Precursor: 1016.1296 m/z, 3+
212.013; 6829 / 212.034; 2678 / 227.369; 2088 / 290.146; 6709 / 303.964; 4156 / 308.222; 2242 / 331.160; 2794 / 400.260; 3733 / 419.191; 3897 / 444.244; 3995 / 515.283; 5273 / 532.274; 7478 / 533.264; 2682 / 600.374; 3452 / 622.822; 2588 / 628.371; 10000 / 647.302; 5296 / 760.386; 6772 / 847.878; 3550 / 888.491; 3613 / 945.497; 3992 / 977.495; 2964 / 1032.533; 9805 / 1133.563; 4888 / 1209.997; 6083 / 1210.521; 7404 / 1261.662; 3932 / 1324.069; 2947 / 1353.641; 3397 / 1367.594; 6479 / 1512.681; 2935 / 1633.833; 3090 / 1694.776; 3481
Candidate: ALKSDIGQYTC(cam)DC(cam)GTDQTSGKLDIEDR, 99%
PTMs: carbamidomethylation on C11 and carbamidomethylation on C13; Precursor mass error: +0.5 ppm; Explained intensity: 73%; Cleavages seen: 15 of 26; From protein: Titin (Ttn, A2ASS6); Position in protein: 13868-13894; Neutral mass: 3045.367 Da; Residues the ladder does not order: A1-K3, G7-D12, C13-D16, D26-R27
Peak annotations: 628.371 b(6); 1032.533 y(9); 532.274 y(4); 760.386 y(6); 290.146 y(2); 1367.594 y(24) 2+; 1209.997 y(21) 2+; 647.302 y(5); 515.283 b(5); 1133.563 y(10); 444.244 int LKSD; 945.497 y(8); 1261.662 y(11); 419.191 y(3); 400.260 b(4); 888.491 y(7); 847.878 y(15) 2+; 1694.776 y(15); 600.374 a(6); 1324.069 y(23) 2+; 331.160 int KSD; 622.822 y(11)-NH3 2+

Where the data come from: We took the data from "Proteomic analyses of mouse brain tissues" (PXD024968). The sample was sourced from Mus musculus. Tissue proteins run briefly into an SDS-PAGE gel, single band excised, trypsin digested; label-free shotgun LC-MS/MS on a Q Exactive HF; Mascot search against mouse SwissProt. Proteolysis: trypsin. Fragmentation: HCD; instrument: Q Exactive HF.